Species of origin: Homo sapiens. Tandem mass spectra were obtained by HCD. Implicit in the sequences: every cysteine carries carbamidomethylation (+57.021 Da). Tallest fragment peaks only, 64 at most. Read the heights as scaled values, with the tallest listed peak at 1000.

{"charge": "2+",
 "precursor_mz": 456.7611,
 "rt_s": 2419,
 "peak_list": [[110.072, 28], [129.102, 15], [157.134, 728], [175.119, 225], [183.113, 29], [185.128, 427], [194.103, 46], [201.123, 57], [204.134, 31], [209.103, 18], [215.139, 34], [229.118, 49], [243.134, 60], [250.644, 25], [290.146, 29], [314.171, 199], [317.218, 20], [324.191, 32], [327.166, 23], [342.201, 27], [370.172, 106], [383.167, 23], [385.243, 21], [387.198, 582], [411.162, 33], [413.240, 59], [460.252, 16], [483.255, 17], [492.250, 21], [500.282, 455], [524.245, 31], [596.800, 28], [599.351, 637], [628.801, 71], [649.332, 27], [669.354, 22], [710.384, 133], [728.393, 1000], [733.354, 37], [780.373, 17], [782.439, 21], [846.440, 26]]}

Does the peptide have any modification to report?
No.

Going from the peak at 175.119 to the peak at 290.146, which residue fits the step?
The step is 115.027; aspartate (D) has residue mass 115.027 and matches it.

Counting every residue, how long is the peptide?
Number of residues: 8.

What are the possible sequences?
ALEVLPDR (99%)

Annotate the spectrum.
a2 157.134
y1 175.119
b2 185.128
EV-CO internal 201.123
LE-CO internal 215.139
EV internal 229.118
LE internal 243.134
y4++ 250.644
y2 290.146
b3 314.171
LEV-H2O internal 324.191
LEV internal 342.201
y3-NH3 370.172
a4 385.243
y3 387.198
b4 413.240
y4-NH3 483.255
y4 500.282
y5 599.351
y6-H2O 710.384
y6 728.393